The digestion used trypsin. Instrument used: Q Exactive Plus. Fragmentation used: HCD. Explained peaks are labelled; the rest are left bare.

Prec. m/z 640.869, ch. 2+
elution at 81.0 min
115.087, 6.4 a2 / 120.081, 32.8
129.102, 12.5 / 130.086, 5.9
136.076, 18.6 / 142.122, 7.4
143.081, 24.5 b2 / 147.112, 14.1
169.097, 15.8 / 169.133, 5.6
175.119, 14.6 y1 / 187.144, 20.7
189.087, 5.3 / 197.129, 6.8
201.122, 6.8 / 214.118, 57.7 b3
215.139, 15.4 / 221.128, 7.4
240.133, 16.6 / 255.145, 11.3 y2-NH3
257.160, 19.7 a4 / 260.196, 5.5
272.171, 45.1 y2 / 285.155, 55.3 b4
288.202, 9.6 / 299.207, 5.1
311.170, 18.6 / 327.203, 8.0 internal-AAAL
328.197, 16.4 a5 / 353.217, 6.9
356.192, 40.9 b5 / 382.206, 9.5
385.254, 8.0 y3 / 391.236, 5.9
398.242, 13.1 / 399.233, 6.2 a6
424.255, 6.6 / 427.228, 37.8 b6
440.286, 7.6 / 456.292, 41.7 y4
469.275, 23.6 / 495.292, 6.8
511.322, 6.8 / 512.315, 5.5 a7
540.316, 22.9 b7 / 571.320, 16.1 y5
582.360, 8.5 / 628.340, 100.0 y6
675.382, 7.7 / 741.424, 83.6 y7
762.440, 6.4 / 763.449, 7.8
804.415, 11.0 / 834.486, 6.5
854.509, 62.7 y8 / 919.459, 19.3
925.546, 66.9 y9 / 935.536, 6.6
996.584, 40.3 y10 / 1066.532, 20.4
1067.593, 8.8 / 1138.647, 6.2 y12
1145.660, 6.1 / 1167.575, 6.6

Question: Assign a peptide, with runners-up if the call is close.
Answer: AAAAAALLGDALPR
Conf.: very strong, 99%